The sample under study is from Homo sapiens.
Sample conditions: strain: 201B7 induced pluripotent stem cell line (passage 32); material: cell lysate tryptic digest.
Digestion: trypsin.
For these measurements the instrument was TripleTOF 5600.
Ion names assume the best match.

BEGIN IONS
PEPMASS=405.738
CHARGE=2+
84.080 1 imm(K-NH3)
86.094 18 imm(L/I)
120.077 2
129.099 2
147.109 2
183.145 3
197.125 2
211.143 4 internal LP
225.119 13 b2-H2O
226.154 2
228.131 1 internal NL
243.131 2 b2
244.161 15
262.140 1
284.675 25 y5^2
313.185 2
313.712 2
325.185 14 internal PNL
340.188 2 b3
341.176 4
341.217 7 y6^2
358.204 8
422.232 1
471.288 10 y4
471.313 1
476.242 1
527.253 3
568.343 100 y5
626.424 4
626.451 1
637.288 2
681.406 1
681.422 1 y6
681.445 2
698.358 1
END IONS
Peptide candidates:
#1 ELPPNLK (confidence 0.80)